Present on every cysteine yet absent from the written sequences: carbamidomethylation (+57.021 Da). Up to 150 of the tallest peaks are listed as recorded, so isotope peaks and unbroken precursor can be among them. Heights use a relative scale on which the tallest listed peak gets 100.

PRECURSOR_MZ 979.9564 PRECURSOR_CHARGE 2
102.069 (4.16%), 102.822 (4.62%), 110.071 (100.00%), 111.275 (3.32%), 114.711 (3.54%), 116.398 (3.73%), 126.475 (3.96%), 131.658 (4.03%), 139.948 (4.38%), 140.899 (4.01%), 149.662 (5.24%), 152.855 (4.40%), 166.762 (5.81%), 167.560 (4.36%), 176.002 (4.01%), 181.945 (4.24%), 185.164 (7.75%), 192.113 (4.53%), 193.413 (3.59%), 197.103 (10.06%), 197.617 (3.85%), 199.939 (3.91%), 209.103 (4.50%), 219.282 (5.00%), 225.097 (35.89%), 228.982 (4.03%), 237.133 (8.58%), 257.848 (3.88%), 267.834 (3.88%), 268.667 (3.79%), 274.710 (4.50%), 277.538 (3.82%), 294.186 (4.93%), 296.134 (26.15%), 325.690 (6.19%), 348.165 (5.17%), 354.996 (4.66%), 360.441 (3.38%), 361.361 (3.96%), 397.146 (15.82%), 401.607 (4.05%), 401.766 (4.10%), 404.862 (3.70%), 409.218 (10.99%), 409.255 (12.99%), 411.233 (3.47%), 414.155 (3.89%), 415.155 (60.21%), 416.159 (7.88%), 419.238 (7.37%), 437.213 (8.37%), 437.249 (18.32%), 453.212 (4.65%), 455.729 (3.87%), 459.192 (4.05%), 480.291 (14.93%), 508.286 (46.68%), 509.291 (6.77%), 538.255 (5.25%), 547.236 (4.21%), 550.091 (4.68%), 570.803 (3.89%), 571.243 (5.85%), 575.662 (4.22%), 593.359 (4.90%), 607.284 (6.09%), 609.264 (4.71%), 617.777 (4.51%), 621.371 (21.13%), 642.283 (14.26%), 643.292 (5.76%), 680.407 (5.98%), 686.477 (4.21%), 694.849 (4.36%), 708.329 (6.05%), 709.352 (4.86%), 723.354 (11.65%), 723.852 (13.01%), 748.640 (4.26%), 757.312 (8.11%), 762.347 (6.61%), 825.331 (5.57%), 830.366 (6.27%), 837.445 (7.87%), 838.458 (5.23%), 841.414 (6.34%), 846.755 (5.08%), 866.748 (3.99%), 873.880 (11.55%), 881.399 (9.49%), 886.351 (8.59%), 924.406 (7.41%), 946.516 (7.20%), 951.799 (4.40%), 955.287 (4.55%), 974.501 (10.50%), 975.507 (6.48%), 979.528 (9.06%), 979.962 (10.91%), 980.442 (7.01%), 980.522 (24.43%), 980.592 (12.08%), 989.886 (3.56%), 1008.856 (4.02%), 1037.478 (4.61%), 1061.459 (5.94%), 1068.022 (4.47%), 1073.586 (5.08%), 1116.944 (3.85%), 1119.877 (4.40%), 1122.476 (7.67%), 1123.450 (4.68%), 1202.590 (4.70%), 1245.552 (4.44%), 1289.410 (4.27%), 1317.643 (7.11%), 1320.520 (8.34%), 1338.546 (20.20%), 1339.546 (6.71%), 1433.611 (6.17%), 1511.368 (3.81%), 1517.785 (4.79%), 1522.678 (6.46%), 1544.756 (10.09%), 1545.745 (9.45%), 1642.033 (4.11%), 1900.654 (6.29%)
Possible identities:
- VISHAISEHVEDAGVHSGD (high)
Mods: none
Formula: C82H127N25O31
Theoretical neutral mass: 1957.9130 Da
Precursor mass error: -7.5 ppm
Bonds covered: 14 of 18
Source protein: Carbamoyl-phosphate synthase [ammonia], mitochondrial (CPS1, P31327)
Location: 1187-1205
Measured neutral mass: 1957.898 Da
Order not fixed by the main ion series: V1-I2, S7-E8, S17-D19
Peak annotations: imm(H) at 110.071, a2 at 185.164, internal SH-CO at 197.103, internal HA at 209.103, internal SH at 225.097, internal HV at 237.133, internal SHA at 296.134, y4-H2O at 397.146, internal ISHA at 409.218, a4 at 409.255, y4 at 415.155, y4 isotope at 416.159, b4-H2O at 419.238, b4 at 437.249, a5 at 480.291, b5 at 508.286, b5 isotope at 509.291, y6 at 571.243, b6 at 621.371, y7 at 642.283, b13++ at 694.849, b14++ at 723.354, b14++ isotope at 723.852, y8 at 757.312, y16++ at 830.366, b8 at 837.445, b16++ at 841.414, y17++ at 873.880, y9 at 886.351, b9 at 974.501, b9 isotope at 975.507, precursor++ at 979.962, b10 at 1073.586, y11 at 1122.476, b12 at 1317.643, y13 at 1338.546, y13 isotope at 1339.546, y14-H2O at 1433.611, y15 at 1522.678, b15 at 1544.756

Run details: The sample material stems from Homo sapiens. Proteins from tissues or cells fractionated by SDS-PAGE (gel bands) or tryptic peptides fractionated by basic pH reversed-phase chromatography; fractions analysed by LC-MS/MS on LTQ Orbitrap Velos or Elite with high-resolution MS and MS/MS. The sample: clinical group: histologically normal; time: adult; material: liver; extract: basic reversed-phase peptide fractionation; method: basic reversed-phase fractionation, LTQ Orbitrap Velos; fraction: 17. Acquired with HCD fragmentation.